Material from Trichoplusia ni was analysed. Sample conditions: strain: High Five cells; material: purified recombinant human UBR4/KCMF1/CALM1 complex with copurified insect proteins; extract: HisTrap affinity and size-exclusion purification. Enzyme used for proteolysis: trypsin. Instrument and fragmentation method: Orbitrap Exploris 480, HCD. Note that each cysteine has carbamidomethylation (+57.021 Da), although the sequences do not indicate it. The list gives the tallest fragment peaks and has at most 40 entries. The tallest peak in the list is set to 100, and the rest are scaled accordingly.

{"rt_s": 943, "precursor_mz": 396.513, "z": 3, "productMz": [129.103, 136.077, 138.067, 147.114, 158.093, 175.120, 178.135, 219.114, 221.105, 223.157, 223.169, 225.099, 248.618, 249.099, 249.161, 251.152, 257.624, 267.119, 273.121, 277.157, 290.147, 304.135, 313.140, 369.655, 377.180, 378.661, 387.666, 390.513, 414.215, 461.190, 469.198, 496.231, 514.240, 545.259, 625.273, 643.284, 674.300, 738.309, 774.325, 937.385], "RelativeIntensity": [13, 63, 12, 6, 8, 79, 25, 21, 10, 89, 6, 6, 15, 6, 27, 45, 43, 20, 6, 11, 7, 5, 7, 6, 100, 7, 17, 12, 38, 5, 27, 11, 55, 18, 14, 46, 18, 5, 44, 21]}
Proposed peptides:
#1 HIYMEHSDR - high
Mods: none
Molecular formula: C50H74N16O16S
Theoretical neutral mass: 1186.5189 Da
Share of listed intensity explained: 86%
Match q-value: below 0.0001
Protein match: Zinc finger protein Xfin-like (LOC113504581, A0A7E5WRG6)
Position in protein: 827-835
Protein's organism: Trichoplusia ni
Precursor neutral mass: 1186.517 Da
Annotation:
immonium Y 136.077
y1-NH3 158.093
y1 175.120
a2 223.157
internal HS 225.099
y4-H2O²⁺ 248.618
internal IY-CO 249.161
b2 251.152
y4²⁺ 257.624
y2-NH3 273.121
internal IY 277.157
y2 290.147
y5-H2O²⁺ 313.140
y3 377.180
y6-H2O²⁺ 378.661
y6²⁺ 387.666
parent-H2O³⁺ 390.513
b3 414.215
y7²⁺ 469.198
y4-H2O 496.231
y4 514.240
b4 545.259
y5-H2O 625.273
y5 643.284
b5 674.300
y6 774.325
y7 937.385